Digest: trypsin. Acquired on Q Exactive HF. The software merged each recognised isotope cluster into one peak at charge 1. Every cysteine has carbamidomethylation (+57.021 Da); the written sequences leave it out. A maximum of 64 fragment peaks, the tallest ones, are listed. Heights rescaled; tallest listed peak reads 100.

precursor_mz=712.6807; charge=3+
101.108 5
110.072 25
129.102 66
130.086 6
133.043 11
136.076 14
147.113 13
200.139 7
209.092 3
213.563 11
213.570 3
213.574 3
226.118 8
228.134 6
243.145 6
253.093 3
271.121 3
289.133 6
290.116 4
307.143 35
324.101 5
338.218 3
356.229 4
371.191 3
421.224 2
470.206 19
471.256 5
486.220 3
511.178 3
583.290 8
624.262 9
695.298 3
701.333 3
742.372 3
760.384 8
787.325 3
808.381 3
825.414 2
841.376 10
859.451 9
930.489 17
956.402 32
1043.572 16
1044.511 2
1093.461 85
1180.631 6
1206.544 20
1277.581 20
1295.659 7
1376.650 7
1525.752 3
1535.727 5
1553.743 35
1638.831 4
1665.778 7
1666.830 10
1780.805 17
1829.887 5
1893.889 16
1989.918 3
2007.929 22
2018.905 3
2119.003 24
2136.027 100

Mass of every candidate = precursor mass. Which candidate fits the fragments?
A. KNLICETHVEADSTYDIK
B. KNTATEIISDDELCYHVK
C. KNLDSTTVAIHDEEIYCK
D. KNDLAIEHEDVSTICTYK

KNLDSTTVAIHDEEIYCK, option C.

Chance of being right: 99%
Peak labels:
m/z 101.108: a1
m/z 110.072: Imm-H
m/z 129.102: y1-H2O
m/z 130.086: y1-NH3
m/z 133.043: Imm-C(cam)
m/z 136.076: Imm-Y
m/z 147.113: y1
m/z 200.139: NL-CO internal
m/z 226.118: b2-NH3
m/z 228.134: NL internal
m/z 243.145: b2
m/z 253.093: HD internal
m/z 289.133: y2-H2O
m/z 290.116: y2-NH3
m/z 307.143: y2
m/z 324.101: YC internal
m/z 338.218: b3-H2O
m/z 356.229: b3
m/z 421.224: b8-H2O 2+
m/z 470.206: y3
m/z 471.256: b4
m/z 511.178: HDEE internal
m/z 583.290: y4
m/z 742.372: b7-H2O
m/z 760.384: b7
m/z 841.376: y6
m/z 859.451: b8
m/z 930.489: b9
m/z 956.402: y7
m/z 1043.572: b10
m/z 1093.461: y8
m/z 1180.631: b11
m/z 1206.544: y9
m/z 1277.581: y10
m/z 1295.659: b12
m/z 1376.650: y11
m/z 1525.752: a14
m/z 1535.727: b14-H2O
m/z 1553.743: b14
m/z 1638.831: a15
m/z 1665.778: y14
m/z 1666.830: b15
m/z 1780.805: y15
m/z 1829.887: b16
m/z 1893.889: y16
m/z 1989.918: b17
m/z 2007.929: y17
m/z 2136.027: precursor